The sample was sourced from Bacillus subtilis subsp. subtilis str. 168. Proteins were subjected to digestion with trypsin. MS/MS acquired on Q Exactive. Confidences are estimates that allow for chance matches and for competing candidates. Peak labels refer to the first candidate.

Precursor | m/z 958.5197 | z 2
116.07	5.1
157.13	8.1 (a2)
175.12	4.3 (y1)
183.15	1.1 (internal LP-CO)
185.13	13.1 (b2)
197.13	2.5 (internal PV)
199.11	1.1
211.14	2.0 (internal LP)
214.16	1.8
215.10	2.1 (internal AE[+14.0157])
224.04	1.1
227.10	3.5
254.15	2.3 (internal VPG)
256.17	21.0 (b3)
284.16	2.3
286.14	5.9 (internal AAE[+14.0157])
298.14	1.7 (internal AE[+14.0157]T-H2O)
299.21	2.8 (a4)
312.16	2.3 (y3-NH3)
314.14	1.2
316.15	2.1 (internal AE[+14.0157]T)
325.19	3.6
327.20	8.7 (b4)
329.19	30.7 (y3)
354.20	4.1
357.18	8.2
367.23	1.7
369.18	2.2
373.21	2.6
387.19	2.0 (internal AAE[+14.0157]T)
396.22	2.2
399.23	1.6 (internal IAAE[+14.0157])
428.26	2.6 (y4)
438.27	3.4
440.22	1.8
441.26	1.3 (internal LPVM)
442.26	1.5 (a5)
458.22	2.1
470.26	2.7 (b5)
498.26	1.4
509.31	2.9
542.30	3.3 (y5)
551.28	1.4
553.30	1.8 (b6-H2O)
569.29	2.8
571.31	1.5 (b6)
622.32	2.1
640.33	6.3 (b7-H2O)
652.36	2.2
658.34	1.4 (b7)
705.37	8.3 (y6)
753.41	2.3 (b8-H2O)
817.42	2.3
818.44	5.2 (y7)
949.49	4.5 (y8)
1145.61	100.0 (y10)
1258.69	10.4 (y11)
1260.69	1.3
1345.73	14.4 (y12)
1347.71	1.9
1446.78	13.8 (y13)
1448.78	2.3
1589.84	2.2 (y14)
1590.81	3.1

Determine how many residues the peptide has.
The peptide is 18 residues long.

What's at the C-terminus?
Arginine, symbol R.

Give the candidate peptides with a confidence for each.
* AIAAE[+14.0157]TSLPVMLYNVPGR [fairly high]